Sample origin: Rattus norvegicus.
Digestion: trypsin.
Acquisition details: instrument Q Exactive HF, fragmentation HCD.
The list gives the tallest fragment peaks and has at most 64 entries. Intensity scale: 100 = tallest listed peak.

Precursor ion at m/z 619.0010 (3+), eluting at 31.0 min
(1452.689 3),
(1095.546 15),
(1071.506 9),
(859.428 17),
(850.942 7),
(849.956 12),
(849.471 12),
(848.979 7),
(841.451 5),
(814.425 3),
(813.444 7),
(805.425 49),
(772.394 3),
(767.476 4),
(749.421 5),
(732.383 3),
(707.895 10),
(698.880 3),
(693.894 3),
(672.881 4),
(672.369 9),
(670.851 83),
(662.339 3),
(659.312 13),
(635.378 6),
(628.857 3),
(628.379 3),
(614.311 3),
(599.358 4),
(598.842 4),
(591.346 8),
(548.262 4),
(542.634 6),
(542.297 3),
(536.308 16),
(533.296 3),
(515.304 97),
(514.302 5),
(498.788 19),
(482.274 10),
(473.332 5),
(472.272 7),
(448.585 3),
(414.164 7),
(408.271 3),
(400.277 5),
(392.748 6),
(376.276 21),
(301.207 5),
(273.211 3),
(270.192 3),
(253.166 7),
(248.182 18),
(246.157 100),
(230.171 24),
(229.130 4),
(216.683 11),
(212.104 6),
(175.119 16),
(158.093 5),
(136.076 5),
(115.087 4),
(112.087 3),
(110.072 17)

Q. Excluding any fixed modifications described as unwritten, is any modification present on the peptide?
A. Yes, it is modified: a TMT 6/10/11-plex tag on the N-terminus.

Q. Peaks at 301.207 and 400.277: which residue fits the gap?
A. Delta = 99.070; match: valine (V) (residue mass 99.068).

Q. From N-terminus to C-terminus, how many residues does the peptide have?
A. 16 residues.

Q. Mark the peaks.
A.
mz,ion
175.119,y1 +R
246.157,y2 +A
659.312,y7
772.394,y8 +L
859.428,y9 +S
1071.506,y11 +PD
614.311,y12²⁺ +R
670.851,y13²⁺ +I
301.207,b1 +(tmt)-A
400.277,b2 +V
515.304,b3 +D
392.748,b5²⁺ +IR
498.788,b7²⁺ +PD
598.842,b9²⁺ +SL
805.425,b14²⁺
158.093,y1-NH3
229.130,y2-NH3
662.339,y13-NH3²⁺
533.296,b8-H2O²⁺
273.211,a1
212.104,internal PGG
270.192,internal IR
414.164,internal PGGSD
482.274,internal DIRP
112.087,imm(R-NH3)
230.171,cleaved tag

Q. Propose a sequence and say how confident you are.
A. {"(tmt)-AVDIRPDSLPGGSDAR": "firm, 99%"}

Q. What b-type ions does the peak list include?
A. b1, b2, b3, b5, b7, b9 and b14.

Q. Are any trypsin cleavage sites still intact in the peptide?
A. Missed cleavages: none.

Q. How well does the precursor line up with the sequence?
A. Calculated m/z: 619.0006; error: +0.7 ppm.